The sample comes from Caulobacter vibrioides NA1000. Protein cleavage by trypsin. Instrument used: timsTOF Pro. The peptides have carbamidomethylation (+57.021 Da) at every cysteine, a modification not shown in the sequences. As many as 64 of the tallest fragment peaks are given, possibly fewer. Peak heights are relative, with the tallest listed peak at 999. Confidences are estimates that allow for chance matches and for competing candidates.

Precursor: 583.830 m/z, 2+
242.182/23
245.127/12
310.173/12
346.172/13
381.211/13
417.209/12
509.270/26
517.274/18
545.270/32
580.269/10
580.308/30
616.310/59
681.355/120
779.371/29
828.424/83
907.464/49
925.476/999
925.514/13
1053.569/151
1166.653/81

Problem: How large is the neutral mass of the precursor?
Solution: Taking the proton mass 1.00728 off the m/z and then multiplying by 2 gives 1165.645 Da.

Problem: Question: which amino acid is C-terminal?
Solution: Lysine, symbol K.

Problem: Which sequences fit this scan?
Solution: IKPFTAQAYK, probability 0.99

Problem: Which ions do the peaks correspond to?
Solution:
mz,ion
242.182,b2
245.127,int(PF)
310.173,y2
346.172,int(PFT)
381.211,y3
417.209,int(PFTA)
509.270,y4
545.270,int(PFTAQ)
580.308,y5
616.310,int(PFTAQA)
681.355,y6
828.424,y7
907.464,y8-18
925.476,y8
1053.569,y9
1166.653,prec

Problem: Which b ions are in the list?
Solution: b2.